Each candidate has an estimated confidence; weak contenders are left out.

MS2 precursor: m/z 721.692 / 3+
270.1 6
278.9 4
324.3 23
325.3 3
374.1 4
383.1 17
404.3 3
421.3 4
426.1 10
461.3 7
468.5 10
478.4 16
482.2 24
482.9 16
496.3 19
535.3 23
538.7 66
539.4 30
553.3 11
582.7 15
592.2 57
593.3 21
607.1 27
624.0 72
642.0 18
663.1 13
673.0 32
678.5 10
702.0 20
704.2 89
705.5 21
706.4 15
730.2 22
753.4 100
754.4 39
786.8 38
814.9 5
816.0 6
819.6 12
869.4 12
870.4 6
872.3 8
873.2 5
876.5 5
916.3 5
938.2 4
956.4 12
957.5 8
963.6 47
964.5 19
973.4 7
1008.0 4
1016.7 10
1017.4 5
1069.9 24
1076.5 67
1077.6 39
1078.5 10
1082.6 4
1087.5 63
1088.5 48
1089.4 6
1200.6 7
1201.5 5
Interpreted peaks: 421.3 y4+; 478.4 y5+; 535.3 y6+; 592.2 y7+; 705.5 y8+; 1087.5 y12+; 1200.6 y13+; 753.4 b5+; 963.6 b7+; 1076.5 b8+; 730.2 b12++; 786.8 b13++; 814.9 b14++; 872.3 b16++; 1016.7 b19++; 607.1 b10-H2O++; 593.3 y7+ isotope; 754.4 b5+ isotope; 964.5 b7+ isotope; 1077.6 b8+ isotope; 1088.5 y12+ isotope; 1201.5 y13+ isotope
Candidates: {"(tmt)-MGS(ph)PAPLLPGDLLGGGSDSI": "90%"}
Modified residues: a TMT 6/10/11-plex tag on the N-terminus and phosphorylation on S3 | Elemental formula: C88[13C]4H153N21[15N]O33PS | Theoretical neutral mass: 2162.0533 Da | Explained intensity: 50% | Precursor neutral mass: 2162.054 Da | Order taken from the database: M1-A5, P6-L7, P9-L12, S17-S19

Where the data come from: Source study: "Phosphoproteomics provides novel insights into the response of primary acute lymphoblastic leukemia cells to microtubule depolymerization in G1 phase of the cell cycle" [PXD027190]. Species of origin: Homo sapiens. RIPA lysis, FASP trypsin/LysC digestion, TMT10-plex labelling, TiO2 and Fe-NTA phosphopeptide enrichment, basic pH RP fractionation into 18 super-fractions, nanoLC C18, Orbitrap Fusion Lumos SPS-MS3. Recorded for this sample: strain: ALL-5 primary acute lymphoblastic leukemia cells; material: cells (G1 phase, elutriated); health: acute lymphoblastic leukemia; medium: Iscove's Modified Dulbecco's Medium with supplements; extract: phosphopeptide enriched (TiO2 and Fe-NTA). The peptides result from digestion with trypsin. Instrument used: Orbitrap Fusion Lumos. MS2 resolution: low (0.5 m/z tolerance).